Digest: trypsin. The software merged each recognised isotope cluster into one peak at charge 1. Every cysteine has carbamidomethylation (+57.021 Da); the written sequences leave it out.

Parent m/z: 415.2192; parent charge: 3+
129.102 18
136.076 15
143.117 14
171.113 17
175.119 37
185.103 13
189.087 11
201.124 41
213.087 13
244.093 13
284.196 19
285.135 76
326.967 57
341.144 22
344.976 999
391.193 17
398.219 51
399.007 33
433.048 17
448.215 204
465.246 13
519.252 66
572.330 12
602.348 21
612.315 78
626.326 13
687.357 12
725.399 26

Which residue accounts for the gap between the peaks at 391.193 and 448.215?
Measured gap 57.022 versus residue mass 57.021: a match to glycine (G).

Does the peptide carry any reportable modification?
No modifications to list.

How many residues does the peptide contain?
Residue count: 11.

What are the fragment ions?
{"175.119": "y1", "391.193": "y3", "448.215": "y4", "519.252": "y5", "285.135": "b2", "398.219": "b3", "612.315": "b5", "725.399": "b6", "465.246": "internal HLVD"}

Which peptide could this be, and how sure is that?
FHLVDLAGSER
Probability correct: 0.99

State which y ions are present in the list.
y1, y3, y4 and y5.

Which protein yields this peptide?
SFRICE_011331 (SFRICE_011331, A0A2H1WQ29, Spodoptera frugiperda), residues 240 to 250; the same sequence is also encoded elsewhere (other genes: 2).

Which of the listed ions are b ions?
b2, b3, b5 and b6.